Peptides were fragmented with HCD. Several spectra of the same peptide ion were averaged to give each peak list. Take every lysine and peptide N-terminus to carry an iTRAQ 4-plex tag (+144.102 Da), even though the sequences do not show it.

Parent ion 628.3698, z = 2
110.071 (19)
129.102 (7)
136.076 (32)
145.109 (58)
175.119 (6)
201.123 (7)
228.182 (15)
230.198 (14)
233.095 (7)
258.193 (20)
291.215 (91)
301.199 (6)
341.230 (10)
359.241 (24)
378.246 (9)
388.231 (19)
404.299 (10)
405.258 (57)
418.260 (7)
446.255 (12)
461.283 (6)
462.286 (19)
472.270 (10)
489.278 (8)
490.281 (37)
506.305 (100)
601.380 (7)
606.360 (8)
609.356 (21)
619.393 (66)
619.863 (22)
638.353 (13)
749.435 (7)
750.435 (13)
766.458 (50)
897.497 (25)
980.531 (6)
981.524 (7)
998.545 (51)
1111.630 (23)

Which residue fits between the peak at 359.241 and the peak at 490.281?
That is a gap of 131.040, so it matches methionine (M) (residue mass 131.040).

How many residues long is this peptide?
A total of 8 residues.

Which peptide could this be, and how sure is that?
1. ITMFLTNK (prob. 99%)

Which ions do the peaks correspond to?
506.305 -> y3 | 291.215 -> y1 | 619.393 -> y4 | 145.109 -> cleaved tag | 405.258 -> y2 | 998.545 -> y7 | 766.458 -> y5 | 490.281 -> b3 | 897.497 -> y6 | 359.241 -> b2 | 258.193 -> b1 | 462.286 -> a3 | 388.231 -> y2-NH3 | 230.198 -> a1 | 750.435 -> b5 | 341.230 -> b2-H2O | 472.270 -> b3-H2O | 489.278 -> y3-NH3 | 233.095 -> internal TM | 981.524 -> y7-NH3 | 749.435 -> y5-NH3 | 601.380 -> y4-H2O | 980.531 -> y7-H2O

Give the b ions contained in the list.
b1, b2, b3 and b5.

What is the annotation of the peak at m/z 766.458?
m/z 766.458 corresponds to y5, i.e. the last 5 residues (FLTNK), charge 1+.